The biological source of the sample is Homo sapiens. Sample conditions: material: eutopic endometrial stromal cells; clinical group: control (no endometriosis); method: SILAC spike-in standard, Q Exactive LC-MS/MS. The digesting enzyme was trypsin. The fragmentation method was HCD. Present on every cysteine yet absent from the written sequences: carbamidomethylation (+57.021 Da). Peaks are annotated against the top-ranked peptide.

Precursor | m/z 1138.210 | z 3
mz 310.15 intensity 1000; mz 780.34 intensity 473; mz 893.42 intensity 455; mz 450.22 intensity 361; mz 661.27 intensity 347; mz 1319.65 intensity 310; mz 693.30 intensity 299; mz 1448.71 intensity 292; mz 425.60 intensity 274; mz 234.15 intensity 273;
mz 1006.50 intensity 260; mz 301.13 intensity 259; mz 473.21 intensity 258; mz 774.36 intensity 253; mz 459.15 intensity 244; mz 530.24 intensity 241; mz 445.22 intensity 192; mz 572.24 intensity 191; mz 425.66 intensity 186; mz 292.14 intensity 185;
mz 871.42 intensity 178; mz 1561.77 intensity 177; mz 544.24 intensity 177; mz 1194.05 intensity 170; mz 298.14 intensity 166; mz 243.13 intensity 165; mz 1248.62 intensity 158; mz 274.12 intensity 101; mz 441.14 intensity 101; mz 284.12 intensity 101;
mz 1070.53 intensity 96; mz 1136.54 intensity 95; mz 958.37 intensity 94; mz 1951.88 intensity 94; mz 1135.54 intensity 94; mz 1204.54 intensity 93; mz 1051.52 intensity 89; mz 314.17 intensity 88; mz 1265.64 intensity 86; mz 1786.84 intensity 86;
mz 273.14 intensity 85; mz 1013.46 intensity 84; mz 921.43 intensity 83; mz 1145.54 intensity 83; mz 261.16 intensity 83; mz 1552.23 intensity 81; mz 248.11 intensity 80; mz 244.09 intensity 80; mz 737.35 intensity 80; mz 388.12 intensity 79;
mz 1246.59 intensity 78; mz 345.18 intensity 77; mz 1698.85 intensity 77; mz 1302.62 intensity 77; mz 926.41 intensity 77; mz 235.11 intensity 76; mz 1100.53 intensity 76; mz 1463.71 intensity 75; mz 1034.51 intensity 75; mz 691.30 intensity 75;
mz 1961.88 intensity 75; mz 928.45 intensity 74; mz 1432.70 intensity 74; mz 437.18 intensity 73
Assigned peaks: b3+ (310.15), y7+ (780.34), y8+ (893.42), y4+ (450.22), b6+ (661.27), y12+ (1319.65), y6+ (693.30), y13+ (1448.71), y2+ (234.15), y9+ (1006.50), internal HY (301.13), b4+ (473.21), b7+ (774.36), b5+ (530.24), a4+ (445.22), b3-H2O+ (292.14), y14+ (1561.77), internal LE (243.13), y11+ (1248.62), y10+ isotope (1136.54), y10+ (1135.54), internal LEA (314.17), internal HY-CO (273.14), b8+ (921.43), internal LF (261.16), y27++ (1552.23), internal NE (244.09), y22++ (1246.59), y3-H2O+ (345.18), y15+ (1698.85), b16++ (926.41), y19-NH3++ (1034.51)
Candidate: TAHYGMLFDEYQ[Deamidated]GLSHLEALEILSNESESK [80%]; alternatively TAHYGMLFDEYQGLSHLEALEILSNESESK selected as M+1 [20%]
A deamidated peptide is hard to tell from a heavier isotope of the unmodified one.
Source protein: Protein NOXP20 (FAM114A1, Q8IWE2)
Position in protein: 286-315
Species: Homo sapiens
Neutral mass: 3411.608 Da